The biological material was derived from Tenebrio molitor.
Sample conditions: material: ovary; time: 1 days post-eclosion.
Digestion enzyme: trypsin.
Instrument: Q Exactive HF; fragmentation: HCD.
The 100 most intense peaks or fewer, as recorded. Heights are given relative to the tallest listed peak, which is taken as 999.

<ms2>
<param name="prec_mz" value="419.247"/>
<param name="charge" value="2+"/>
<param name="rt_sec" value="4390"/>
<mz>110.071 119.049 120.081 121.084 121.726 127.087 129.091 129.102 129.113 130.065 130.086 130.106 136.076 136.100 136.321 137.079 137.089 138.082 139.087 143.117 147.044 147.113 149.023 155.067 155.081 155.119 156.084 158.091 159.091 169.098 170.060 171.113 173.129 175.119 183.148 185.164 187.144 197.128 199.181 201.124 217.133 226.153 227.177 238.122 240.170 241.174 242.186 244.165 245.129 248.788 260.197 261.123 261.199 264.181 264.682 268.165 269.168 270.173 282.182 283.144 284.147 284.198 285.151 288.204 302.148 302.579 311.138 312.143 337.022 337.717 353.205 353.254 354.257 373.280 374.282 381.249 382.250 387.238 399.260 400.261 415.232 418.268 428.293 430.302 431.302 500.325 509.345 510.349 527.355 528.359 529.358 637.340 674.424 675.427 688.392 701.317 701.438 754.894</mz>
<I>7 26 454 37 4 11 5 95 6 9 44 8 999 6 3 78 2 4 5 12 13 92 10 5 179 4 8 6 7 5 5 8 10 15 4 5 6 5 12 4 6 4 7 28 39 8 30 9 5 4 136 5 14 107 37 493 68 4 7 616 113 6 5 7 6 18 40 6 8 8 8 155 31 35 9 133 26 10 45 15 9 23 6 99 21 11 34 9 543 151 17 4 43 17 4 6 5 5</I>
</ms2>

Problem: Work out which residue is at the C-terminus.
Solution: Residue: lysine (K).

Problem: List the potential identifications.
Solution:
  YFPGLLK	0.99

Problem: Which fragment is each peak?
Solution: {"147.11": "y1+", "260.20": "y2+", "373.28": "y3+", "430.30": "y4+", "527.36": "y5+", "264.18": "y5++", "674.42": "y6+", "337.72": "y6++", "311.14": "b2+", "129.10": "y1-H2O+", "130.09": "y1-NH3+", "242.19": "y2-H2O+", "283.14": "a2+", "127.09": "int(PG-CO)", "143.12": "int(GL-CO)", "155.08": "int(PG)", "171.11": "int(GL)", "199.18": "int(LL-CO)", "217.13": "int(FP-CO)", "227.18": "int(LL)", "245.13": "int(FP)", "268.17": "int(PGL)", "284.20": "int(GLL)", "302.15": "int(FPG)", "381.25": "int(PGLL)", "415.23": "int(FPGL)", "120.08": "Imm-F", "136.08": "Imm-Y", "121.08": "Imm-F 13C", "137.08": "Imm-Y 13C", "138.08": "Imm-Y 13C2", "156.08": "int(PG) 13C", "261.20": "y2+ 13C", "264.68": "y5++ 13C", "269.17": "int(PGL) 13C", "270.17": "int(PGL) 13C2", "284.15": "a2+ 13C", "285.15": "a2+ 13C2", "312.14": "b2+ 13C", "374.28": "y3+ 13C", "382.25": "int(PGLL) 13C", "431.30": "y4+ 13C", "528.36": "y5+ 13C", "529.36": "y5+ 13C2", "675.43": "y6+ 13C"}

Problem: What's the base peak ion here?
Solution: What appears at m/z 136.076 is Imm-Y, namely the immonium ion of tyrosine.

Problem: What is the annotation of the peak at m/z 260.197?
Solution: At m/z 260.197: y2+, corresponding to the last 2 residues (LK), charge 1+.